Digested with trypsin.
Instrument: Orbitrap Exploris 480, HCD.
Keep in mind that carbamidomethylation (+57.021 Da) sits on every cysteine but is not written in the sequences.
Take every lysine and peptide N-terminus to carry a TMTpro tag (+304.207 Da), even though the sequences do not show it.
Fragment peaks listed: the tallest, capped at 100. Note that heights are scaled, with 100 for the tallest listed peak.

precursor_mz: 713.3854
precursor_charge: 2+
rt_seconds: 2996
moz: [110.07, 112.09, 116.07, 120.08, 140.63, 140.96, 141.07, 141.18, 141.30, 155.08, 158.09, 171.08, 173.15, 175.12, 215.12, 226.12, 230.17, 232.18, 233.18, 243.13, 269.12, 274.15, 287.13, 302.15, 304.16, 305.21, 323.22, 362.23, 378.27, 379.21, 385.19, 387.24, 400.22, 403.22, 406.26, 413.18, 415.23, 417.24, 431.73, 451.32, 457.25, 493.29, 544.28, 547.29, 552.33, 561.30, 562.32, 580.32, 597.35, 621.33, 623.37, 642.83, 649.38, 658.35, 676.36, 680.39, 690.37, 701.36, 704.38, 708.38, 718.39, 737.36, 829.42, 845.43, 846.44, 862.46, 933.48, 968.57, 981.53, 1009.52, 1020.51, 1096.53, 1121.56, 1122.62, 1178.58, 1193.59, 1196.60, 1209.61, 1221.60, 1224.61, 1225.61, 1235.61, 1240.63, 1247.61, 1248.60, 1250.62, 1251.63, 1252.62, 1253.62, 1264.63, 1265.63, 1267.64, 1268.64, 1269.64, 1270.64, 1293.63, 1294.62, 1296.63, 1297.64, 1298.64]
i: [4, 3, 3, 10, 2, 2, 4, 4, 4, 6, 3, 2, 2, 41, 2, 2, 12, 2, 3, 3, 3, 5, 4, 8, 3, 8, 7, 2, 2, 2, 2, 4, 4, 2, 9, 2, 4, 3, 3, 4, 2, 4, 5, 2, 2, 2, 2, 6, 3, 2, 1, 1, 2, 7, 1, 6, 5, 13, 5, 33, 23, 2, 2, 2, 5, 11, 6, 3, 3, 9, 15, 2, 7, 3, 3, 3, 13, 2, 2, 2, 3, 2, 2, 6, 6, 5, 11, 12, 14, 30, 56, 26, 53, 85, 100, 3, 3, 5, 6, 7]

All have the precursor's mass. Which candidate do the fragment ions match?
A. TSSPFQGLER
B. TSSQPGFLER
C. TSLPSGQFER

Candidate B: TSSQPGFLER. The counts of b and y ions that match are 11 for A, 14 for B and 7 for C.

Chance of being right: 99%
Assigned peaks: imm R-NH3 112.09, imm F 120.08, y_1-NH3 158.09, y_1 175.12, y_2-NH3 287.13, PGF internal 302.15, y_2 304.16, tag ion 305.21, a_1 378.27, y_3-NH3 400.22, b_1 406.26, PGFL internal 415.23, y_3 417.24, b_2 493.29, PGFLE internal 544.28, y_4-NH3 547.29, a_3 552.33, b_3-H2O 562.32, b_3 580.32, y_5 621.33, a_4 680.39, b_4-H2O 690.37, y_6-NH3 701.36, parent-H2O^2 704.38, b_4 708.38, y_6 718.39, y_7-NH3 829.42, b_6-NH3 845.43, y_7 846.44, b_6 862.46, y_8 933.48, a_7 981.53, b_7 1009.52, y_9 1020.51